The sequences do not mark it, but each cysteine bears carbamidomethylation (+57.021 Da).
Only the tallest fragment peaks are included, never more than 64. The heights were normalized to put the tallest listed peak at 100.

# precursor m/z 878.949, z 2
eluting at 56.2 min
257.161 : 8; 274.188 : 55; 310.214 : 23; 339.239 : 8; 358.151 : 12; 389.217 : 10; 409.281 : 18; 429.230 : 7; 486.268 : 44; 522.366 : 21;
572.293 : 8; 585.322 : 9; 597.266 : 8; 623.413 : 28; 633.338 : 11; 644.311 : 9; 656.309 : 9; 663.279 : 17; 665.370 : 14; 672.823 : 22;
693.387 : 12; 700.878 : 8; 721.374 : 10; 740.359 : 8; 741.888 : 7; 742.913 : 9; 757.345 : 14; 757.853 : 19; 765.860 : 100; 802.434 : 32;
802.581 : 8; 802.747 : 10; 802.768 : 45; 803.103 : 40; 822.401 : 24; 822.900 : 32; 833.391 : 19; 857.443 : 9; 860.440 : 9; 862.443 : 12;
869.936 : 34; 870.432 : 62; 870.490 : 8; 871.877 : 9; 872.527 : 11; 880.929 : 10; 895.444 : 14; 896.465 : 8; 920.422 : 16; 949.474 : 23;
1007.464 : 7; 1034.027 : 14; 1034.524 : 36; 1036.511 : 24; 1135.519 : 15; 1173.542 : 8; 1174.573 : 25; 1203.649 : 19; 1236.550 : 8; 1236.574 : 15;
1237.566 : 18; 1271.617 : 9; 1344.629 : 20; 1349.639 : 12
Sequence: IIWGNHSSTQFPDVR
Assignment confidence: very strong, 99%
Mods: none
Molecular formula: C79H117N23O23
Intensity explained: 49%
Cleavages seen: 11 of 14
Specificity: one end was not made by the enzyme
Residues the ladder does not order: N5-H6, T9-Q10, V14-R15
Fragment ions:
y13(2+): 765.860
precursor-NH3(2+): 870.432
y2: 274.188
y4: 486.268
precursor-H2O(2+): 869.936
y14(2+) M+1: 822.900
y9: 1036.511
y14(2+): 822.401
y8: 949.474
y12(2+): 672.823
y12: 1344.629
y13-NH3(2+) M+1: 757.853
y13-NH3(2+): 757.345
b8: 895.444
y7: 862.443
a6: 693.387
int WGN: 358.151
y5: 633.338
y3: 389.217
b6: 721.374
b11: 1271.617
y11(2+): 644.311
y2-NH3: 257.161

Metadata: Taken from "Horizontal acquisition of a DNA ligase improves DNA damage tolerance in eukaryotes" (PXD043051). Species sampled: Adineta vaga. The sample: material: whole animal soluble protein extract. The protease here was trypsin. MS used: timsTOF Pro.